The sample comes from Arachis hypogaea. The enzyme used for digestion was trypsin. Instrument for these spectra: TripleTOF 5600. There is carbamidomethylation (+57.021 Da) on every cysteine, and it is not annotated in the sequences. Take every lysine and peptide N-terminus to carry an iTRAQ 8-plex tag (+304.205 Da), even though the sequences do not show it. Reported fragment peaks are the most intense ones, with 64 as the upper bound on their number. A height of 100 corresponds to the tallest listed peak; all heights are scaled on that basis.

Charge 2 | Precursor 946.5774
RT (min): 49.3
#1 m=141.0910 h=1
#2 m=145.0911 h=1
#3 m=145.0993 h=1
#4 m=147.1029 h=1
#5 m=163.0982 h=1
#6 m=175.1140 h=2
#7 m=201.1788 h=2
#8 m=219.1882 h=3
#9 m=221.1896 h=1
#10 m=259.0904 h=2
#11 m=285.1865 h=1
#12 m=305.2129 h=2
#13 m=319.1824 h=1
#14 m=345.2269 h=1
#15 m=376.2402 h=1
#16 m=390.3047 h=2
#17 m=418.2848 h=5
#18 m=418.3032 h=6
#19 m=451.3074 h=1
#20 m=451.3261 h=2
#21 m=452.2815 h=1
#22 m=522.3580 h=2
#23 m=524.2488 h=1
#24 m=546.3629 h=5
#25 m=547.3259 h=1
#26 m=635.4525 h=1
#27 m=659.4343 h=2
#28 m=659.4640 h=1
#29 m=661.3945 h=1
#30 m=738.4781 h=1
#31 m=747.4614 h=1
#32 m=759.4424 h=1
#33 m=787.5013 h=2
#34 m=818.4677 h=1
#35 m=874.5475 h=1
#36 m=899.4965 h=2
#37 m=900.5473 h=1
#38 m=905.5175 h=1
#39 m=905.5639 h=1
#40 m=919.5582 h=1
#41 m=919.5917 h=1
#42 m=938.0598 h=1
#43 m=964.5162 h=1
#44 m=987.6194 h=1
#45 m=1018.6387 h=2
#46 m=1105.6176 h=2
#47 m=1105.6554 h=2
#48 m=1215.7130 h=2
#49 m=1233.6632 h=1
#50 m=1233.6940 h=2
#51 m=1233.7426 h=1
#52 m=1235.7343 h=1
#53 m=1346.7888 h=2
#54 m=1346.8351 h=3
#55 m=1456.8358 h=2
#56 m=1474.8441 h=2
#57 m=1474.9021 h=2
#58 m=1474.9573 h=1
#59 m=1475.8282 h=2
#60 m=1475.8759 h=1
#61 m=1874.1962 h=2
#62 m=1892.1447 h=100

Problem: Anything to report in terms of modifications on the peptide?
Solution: No, there is none to report.

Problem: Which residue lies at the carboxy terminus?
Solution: Arginine, R.

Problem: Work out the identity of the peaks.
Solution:
  390.3047 a1
  418.3032 b1
  546.3629 b2
  547.3259 y5
  659.4343 b3
  787.5013 b4
  818.4677 y8
  874.5475 b5
  905.5175 y9
  938.0598 precursor-NH3^2
  987.6194 b6
  1105.6176 y11
  1215.7130 b9-NH3
  1233.6940 y12
  1346.7888 y13
  1456.8358 y14-H2O
  1474.8441 y14
  1892.1447 precursor

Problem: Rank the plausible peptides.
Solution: LQLQSISASLASLTR
Confidence: very strong, 99%